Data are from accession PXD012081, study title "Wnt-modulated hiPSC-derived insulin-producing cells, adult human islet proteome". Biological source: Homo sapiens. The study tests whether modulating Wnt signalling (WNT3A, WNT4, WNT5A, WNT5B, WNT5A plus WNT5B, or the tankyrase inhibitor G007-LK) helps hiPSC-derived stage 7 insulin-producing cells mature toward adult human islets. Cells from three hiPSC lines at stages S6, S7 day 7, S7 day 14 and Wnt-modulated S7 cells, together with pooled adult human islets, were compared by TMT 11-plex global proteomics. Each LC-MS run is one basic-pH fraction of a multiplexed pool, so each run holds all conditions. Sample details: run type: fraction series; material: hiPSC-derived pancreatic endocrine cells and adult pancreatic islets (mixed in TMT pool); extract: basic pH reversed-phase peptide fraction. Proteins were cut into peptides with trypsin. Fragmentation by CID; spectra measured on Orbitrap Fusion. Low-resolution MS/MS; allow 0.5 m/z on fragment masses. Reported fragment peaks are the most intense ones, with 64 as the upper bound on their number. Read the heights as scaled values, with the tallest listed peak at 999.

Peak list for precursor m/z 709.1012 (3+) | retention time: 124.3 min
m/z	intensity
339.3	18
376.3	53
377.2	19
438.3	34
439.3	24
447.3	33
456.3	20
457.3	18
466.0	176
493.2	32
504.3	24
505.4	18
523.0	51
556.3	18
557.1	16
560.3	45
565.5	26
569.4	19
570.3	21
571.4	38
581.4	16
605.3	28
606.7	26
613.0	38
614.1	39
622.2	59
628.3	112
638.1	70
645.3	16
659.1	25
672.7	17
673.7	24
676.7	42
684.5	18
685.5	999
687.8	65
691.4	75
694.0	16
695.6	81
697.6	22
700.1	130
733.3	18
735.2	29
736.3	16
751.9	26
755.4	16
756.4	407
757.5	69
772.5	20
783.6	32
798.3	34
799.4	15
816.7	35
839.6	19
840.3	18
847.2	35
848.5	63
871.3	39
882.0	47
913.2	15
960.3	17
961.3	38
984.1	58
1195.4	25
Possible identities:
* (+229.16)-DLK(+229.16)DNPLDPVLAK(+229.16), 0.99
Mods: a TMT 6/10/11-plex tag on the N-terminus, a TMT 6/10/11-plex tag on K3 and a TMT 6/10/11-plex tag on K13; Formula: C88[13C]12H168N19[15N]3O27; Monoisotopic mass: 2124.2763 Da; Explained intensity: 55%; Bond coverage: 7 of 12; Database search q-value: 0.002; From protein: Leucine-rich repeat-containing protein 59 (LRRC59, Q96AG4); Neutral mass: 2124.282 Da; Peptide ends: one end was not made by the enzyme; Order not fixed by the main ion series: D1-D4, N5-P6, P9-V10
Labelled peaks: 376.3 y1; 447.3 y2; 560.3 y3; 756.4 y5; 871.3 y6; 466.0 b4(2+); 571.4 b6(2+); 628.3 b7(2+); 685.5 b8(2+); 783.6 b10(2+); 377.2 y1+i; 757.5 y5+i